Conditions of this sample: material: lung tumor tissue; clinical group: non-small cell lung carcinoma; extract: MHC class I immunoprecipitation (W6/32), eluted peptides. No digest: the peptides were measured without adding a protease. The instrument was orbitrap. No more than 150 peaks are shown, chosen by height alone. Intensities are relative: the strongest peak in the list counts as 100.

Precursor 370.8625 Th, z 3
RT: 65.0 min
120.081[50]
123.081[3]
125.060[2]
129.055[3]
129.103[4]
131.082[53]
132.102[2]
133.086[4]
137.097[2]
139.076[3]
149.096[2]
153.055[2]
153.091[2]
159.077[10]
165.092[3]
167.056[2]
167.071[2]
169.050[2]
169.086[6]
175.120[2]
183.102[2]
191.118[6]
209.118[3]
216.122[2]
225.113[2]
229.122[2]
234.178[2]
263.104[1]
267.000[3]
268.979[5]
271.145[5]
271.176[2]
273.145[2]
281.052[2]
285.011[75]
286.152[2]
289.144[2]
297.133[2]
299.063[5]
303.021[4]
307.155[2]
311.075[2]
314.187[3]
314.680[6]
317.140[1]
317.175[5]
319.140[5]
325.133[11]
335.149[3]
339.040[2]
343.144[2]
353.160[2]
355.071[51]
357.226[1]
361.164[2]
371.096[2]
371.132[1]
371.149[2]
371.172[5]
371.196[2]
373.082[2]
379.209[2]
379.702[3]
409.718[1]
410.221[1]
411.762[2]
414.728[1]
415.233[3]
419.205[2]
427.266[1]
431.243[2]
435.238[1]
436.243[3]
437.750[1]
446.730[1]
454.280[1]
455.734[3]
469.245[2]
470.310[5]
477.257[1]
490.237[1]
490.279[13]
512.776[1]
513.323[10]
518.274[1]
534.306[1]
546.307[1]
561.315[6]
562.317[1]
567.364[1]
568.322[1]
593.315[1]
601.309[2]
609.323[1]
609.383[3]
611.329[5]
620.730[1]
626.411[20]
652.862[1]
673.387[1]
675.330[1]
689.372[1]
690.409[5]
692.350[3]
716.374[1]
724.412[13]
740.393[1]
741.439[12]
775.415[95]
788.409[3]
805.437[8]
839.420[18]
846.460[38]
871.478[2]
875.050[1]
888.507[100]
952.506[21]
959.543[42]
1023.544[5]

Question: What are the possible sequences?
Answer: SAFDRVM[+15.9949]RL
Confidence in the match: 0.99

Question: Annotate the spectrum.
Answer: {"120.081": "Imm-F", "131.082": "a_2", "132.102": "y_1", "159.077": "b_2", "271.176": "y_2-17", "289.144": "b_5^2", "435.238": "y_3", "470.310": "y_4-64", "534.306": "y_4", "626.411": "y_5-64", "673.387": "y_5-17", "690.409": "y_5", "741.439": "y_6-64", "788.409": "y_6-17", "805.437": "y_6", "888.507": "y_7-64", "952.506": "y_7", "959.543": "y_8-64", "1023.544": "y_8"}

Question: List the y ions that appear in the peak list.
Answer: y1, y3, y4, y5, y6, y7 and y8.